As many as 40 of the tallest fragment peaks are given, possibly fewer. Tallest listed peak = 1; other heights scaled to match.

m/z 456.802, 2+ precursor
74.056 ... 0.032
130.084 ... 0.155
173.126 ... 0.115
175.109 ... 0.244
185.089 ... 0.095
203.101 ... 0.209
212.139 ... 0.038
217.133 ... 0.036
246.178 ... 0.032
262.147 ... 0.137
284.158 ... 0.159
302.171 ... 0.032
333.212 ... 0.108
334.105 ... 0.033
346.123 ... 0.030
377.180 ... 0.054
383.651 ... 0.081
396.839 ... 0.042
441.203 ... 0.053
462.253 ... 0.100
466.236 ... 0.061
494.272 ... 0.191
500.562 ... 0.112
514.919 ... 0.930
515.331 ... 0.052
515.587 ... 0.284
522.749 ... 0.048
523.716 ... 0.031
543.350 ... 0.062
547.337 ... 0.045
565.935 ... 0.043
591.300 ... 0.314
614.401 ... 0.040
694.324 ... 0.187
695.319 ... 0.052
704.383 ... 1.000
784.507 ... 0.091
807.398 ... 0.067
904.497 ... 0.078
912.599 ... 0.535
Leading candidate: KGIVLVGAR, 90%
Mods: none; Elemental formula: C41H77N13O10; Calculated monoisotopic mass: 911.5916 Da; Matched intensity: 12%; Bonds covered: 3 of 8; Organism: Cuniculiplasma divulgatum; Residues the ladder does not order: G2-I3, L5-R9
Fragment assignments:
m/z 912.599: precursor+
m/z 784.507: y8+
m/z 515.331: y5+
m/z 614.401: y6+

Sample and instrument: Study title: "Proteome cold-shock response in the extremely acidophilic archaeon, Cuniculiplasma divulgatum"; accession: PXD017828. Sample source (organism): Cuniculiplasma divulgatum. The sample: strain: S5 (JCM 30642T); material: cells; medium: modified DSMZ medium 88. The peptides come from proteins digested with trypsin.